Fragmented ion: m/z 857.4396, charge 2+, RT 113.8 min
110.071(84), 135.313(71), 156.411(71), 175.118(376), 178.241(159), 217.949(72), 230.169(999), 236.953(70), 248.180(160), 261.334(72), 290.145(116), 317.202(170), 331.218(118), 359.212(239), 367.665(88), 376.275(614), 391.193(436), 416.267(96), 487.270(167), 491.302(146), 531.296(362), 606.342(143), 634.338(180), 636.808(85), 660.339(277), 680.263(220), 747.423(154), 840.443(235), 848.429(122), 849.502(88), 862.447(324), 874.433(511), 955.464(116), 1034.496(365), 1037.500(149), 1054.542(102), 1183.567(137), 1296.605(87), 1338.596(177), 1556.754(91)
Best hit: [TMT6plex]-SVDEVN[Deamidated]YWDK[TMT6plex]
Confidence: very high
PTMs: a TMT 6/10/11-plex tag on the N-terminus, deamidation on N6 and a TMT 6/10/11-plex tag on K10; Chemical formula: C72[13C]8H118N14[15N]2O25; Precursor error: -1.0 ppm; Cleavages seen: 9 of 9; Measured neutral mass: 1712.865 Da; Stretches of unproven order: none
Peak assignments: [(230.169, "cleaved tag"), (317.202, "b1+"), (376.275, "y1+"), (416.267, "b2+"), (491.302, "y2+"), (531.296, "b3+"), (660.339, "b4+"), (840.443, "y4+"), (848.429, "p-H2O++"), (874.433, "b6+"), (955.464, "y5+"), (1037.500, "b7+"), (1054.542, "y6+"), (1183.567, "y7+"), (1338.596, "b9+")]

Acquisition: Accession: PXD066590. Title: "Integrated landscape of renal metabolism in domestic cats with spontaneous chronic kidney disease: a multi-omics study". Material from Felis catus was analysed. The study profiles metabolic reprogramming in the kidneys of domestic cats with spontaneous chronic kidney disease, comparing healthy controls, early-stage (IRIS 1/2) and late-stage (IRIS 3/4) CKD. Renal cortex and medulla proteomes were measured with TMT 6-plex multiplexing, with pooled reference channels in every set, alongside serum metabolomics and tissue RNA-seq. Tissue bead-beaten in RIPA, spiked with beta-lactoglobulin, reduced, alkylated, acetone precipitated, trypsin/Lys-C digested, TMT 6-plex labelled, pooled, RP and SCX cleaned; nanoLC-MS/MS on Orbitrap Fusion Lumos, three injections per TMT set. Recorded for this sample: material: kidney cortex. The peptides come from proteins digested with trypsin. MS used: Orbitrap Fusion Lumos.